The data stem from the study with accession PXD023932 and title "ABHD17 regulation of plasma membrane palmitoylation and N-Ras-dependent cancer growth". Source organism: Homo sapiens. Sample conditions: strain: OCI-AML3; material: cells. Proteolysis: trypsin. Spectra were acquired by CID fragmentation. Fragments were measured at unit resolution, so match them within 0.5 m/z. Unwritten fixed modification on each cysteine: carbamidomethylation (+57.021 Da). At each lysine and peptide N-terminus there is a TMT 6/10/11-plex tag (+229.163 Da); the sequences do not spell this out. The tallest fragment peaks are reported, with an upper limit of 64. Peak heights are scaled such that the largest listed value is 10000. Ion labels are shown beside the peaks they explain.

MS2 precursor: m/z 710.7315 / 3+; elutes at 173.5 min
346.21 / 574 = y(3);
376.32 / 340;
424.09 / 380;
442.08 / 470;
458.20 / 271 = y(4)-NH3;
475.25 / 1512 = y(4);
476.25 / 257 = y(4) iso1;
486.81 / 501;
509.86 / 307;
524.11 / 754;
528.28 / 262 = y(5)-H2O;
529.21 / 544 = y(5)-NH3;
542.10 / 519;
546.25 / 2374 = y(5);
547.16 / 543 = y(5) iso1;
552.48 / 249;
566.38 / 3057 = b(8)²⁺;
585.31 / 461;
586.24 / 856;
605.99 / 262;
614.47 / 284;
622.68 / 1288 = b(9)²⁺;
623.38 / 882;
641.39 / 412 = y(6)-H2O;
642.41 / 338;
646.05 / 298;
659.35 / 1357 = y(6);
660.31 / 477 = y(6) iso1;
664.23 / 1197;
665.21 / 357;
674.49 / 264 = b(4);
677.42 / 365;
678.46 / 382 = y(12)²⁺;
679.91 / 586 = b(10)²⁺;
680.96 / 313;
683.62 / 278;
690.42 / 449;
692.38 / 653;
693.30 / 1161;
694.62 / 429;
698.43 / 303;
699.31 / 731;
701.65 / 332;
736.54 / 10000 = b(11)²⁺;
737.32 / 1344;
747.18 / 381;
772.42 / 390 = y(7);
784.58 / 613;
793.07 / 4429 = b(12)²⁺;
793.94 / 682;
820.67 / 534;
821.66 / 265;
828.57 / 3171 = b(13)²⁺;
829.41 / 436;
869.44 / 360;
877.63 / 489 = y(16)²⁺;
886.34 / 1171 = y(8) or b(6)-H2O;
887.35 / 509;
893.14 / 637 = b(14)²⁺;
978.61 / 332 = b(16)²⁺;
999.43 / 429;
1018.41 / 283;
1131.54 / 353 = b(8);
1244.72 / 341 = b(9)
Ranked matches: {"FSPLTT[+27.9949]NLINLLAENGR": "40%", "FSPLT[+27.9949]TNLINLLAENGR": "35%", "FS[+27.9949]PLTTNLINLLAENGR": "10%"}
Species: Homo sapiens
Measured neutral mass: 2129.173 Da